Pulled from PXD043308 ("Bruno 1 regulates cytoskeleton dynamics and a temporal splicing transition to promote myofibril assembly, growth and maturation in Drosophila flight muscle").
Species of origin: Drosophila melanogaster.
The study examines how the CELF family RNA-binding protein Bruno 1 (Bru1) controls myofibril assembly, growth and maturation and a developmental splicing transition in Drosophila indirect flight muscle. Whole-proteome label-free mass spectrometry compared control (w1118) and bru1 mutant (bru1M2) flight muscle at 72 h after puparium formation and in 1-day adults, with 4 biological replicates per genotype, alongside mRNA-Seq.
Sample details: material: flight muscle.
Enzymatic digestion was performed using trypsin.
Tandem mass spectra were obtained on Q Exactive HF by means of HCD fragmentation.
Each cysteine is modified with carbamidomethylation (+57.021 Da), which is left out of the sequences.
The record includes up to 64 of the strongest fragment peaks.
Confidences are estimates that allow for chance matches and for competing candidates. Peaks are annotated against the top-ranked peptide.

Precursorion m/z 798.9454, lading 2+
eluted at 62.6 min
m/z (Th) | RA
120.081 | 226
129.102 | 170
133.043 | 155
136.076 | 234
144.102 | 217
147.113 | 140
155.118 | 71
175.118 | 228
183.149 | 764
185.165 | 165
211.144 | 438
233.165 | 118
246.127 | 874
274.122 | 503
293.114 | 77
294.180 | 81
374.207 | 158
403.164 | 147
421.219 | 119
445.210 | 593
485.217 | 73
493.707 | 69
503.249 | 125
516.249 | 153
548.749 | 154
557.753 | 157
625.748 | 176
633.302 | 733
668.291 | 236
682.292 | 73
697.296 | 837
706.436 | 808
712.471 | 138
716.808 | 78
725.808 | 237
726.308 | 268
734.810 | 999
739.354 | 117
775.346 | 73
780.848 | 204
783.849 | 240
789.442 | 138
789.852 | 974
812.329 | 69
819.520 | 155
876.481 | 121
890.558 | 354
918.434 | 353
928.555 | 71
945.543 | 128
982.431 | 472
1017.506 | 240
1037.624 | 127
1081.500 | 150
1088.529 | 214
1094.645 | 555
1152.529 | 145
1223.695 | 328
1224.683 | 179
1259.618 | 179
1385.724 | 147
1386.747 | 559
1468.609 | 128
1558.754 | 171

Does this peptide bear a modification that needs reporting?
No modification to report.

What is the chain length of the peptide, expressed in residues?
Peptide length = 14 residues.

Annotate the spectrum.
m/z 175.118: y1 +R
m/z 706.436: y6
m/z 819.520: y7 +L
m/z 890.558: y8 +A
m/z 1037.624: y9 +F
m/z 1094.645: y10 +G
m/z 1223.695: y11 +E
m/z 1386.747: y12 +Y
m/z 211.144: b2 +PI
m/z 374.207: b3 +Y
m/z 503.249: b4 +E
m/z 183.149: a2
m/z 120.081: imm(F)
m/z 136.076: imm(Y)

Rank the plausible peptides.
PIYEGFALPHAILR
Confidence in the match: firm, 99%

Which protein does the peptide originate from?
Actin, indirect flight muscle (Act88F, P83967), residues 165 to 178.

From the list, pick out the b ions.
b2, b3 and b4.

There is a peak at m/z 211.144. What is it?
mz=211.144; ion=b2; description=the first 2 residues (PI), charge 1+

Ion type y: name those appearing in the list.
y1, y6, y7, y8, y9, y10, y11 and y12.